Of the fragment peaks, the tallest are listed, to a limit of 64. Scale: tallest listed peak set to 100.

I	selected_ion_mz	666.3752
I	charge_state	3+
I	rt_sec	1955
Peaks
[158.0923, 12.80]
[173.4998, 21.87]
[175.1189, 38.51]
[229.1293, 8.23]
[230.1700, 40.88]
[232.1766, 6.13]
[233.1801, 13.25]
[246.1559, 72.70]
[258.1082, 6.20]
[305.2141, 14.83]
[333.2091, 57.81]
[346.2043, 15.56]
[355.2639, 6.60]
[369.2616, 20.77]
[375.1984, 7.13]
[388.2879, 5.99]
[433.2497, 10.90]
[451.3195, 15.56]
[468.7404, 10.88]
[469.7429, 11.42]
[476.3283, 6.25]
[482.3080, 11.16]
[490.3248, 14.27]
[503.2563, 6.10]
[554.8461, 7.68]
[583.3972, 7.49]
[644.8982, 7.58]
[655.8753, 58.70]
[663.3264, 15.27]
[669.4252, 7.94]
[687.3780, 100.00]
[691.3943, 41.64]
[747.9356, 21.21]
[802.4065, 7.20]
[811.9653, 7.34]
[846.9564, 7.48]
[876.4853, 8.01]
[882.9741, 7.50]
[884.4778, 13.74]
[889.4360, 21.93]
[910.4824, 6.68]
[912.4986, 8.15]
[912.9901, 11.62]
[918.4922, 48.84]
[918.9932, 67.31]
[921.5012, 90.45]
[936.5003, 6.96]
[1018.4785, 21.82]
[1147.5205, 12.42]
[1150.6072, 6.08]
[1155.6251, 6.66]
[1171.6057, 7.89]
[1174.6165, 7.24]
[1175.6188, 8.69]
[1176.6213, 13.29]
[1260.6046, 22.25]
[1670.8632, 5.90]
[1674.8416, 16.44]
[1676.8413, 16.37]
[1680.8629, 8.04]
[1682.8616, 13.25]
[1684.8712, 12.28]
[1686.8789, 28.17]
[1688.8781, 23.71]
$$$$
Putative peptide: (+304.21)-K(+304.21)LEESDALQEAR
Confidence in the match: secure, 99%
Alternatives: -
Mods: a TMTpro tag on the N-terminus and a TMTpro tag on K1 | Molecular formula: C73[13C]14H147N19[15N]4O29 | Calculated mass: 1996.1086 Da | Mass error: -2.4 ppm | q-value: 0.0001 | Species: Rattus norvegicus | Measured neutral mass: 1996.104 Da
Explained peaks:
  158.0923 y1-NH3+
  175.1189 y1+
  229.1293 y2-NH3+
  246.1559 y2+
  258.1082 internal QE
  305.2141 whole tag
  369.2616 b1++
  375.1984 y3+
  490.3248 b3++
  503.2563 y4+
  554.8461 b4++
  655.8753 b6++
  687.3780 y6+
  691.3943 b7++
  747.9356 b8++
  802.4065 y7+
  811.9653 b9++
  876.4853 b10++
  889.4360 y8+
  1018.4785 y9+
  1147.5205 y10+
  1260.6046 y11+

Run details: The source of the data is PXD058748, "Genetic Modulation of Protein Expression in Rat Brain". The sample material stems from Rattus norvegicus. Sample details: material: whole brain. The peptides come from proteins digested with trypsin. Spectra were acquired by HCD fragmentation; the instrument was Orbitrap Fusion.